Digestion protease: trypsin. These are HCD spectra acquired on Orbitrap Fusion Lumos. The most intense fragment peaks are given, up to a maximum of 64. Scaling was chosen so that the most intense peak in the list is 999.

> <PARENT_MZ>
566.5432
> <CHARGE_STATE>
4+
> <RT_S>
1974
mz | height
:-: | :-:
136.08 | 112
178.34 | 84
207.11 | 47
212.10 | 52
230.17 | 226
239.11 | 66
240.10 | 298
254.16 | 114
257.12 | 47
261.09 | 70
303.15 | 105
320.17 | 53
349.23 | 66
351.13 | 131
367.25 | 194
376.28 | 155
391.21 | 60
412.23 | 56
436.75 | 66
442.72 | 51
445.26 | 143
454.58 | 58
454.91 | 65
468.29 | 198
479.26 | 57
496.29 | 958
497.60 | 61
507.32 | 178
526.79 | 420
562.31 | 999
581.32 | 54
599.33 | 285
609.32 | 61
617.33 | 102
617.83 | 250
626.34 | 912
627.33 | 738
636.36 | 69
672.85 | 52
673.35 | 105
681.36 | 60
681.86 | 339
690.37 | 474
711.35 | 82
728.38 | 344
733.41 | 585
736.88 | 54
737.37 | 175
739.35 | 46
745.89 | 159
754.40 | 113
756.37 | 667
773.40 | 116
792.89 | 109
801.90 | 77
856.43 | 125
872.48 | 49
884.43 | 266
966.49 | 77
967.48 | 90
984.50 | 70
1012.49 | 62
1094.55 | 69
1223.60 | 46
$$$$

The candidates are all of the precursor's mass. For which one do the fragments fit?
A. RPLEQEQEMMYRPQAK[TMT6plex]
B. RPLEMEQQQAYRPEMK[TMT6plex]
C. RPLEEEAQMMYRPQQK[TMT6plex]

B, peptide RPLEMEQQQAYRPEMK[TMT6plex]. b and y ion matches: 6 for A, 18 for B and 5 for C.

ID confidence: secure, 99%
Peak labels: {"y7++": 562.31, "b4+": 496.29, "y8++": 626.34, "b5+": 627.33, "b6+": 756.37, "y4+": 733.41, "y9++": 690.37, "y6++": 526.79, "a6+": 728.38, "y9-NH3++": 681.86, "a5+": 599.33, "b7+": 884.43, "y8-NH3++": 617.83, "intact tag": 230.17, "a4+": 468.29, "b3+": 367.25, "y2+": 507.32, "y10-NH3++": 745.89, "y1+": 376.28, "y5++": 445.26, "a7+": 856.43, "b2+": 254.16, "y10++": 754.40, "imm. Y": 136.08, "y8-H2O++": 617.33, "int. EM": 261.09, "a8+": 984.50, "y3+": 636.36, "b3-H2O+": 349.23, "y5-NH3++": 436.75, "b8+": 1012.49, "b5-H2O+": 609.32, "int. AYR": 391.21, "y9-H2O++": 681.36, "b4-NH3+": 479.26, "int. YR": 320.17, "b7++": 442.72, "y5-NH3+": 872.48, "int. QQ": 257.12, "b6-NH3+": 739.35}